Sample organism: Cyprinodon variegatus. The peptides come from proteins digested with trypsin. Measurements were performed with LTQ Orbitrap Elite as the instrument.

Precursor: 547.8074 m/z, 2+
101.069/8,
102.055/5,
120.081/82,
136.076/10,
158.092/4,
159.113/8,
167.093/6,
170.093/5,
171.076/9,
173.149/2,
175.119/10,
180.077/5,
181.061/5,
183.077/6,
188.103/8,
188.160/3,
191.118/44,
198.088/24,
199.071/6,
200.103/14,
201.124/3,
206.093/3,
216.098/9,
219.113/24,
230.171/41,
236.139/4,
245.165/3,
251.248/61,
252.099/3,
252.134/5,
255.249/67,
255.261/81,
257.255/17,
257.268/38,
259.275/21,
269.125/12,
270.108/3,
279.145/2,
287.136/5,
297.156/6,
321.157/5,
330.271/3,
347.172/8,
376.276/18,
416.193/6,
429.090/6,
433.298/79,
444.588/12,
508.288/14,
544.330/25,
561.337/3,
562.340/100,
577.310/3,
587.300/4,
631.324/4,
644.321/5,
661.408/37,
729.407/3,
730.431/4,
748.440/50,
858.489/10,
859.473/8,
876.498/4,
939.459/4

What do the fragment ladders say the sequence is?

For the precursor at m/z 547.8074 in charge state 2+, the neutral mass is 1093.600 Da.

y ladder from the C-terminus, baseline water + proton = 19.018:
y1 376.276: +357.258 = K(+229.16)
y2 433.298: +57.022 = G
y3 562.340: +129.042 = E
y4 661.408: +99.068 = V
y5 748.440: +87.032 = S
y6 876.498: +128.058 = Q
Delta (MH+ - last y): 218.11 = a gap that may be A + F (this step gives no order)

In the b series, reading runs from the N-terminus and begins at a proton (1.007):
b2 219.113: +218.106 = a gap that may be A + F (this step gives no order)
b3 347.172: +128.059 = Q

These singly charged ions give only part of the sequence: <gap 218.106>QSVEGK[TMT6plex].

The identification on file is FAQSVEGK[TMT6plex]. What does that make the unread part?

FA accounts for the 218.106 gap (calc. 218.106).
Calculated mass 1093.597 Da; observed 1093.600 Da.

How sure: 99%
Ions assigned: 102.06 imm. E | 120.08 imm. F | 188.10 internal-QS-CO | 191.12 a2 | 198.09 internal-QS-H2O | 200.10 internal-AQ | 216.10 internal-QS | 219.11 b2 | 230.17 tag ion | 269.13 internal-AQS-H2O | 287.14 internal-AQS | 347.17 b3 | 376.28 y1 | 416.19 b4-H2O | 433.30 y2 | 544.33 y3-H2O | 562.34 y3 | 661.41 y4 | 730.43 y5-H2O | 748.44 y5 | 858.49 y6-H2O | 859.47 y6-NH3 | 876.50 y6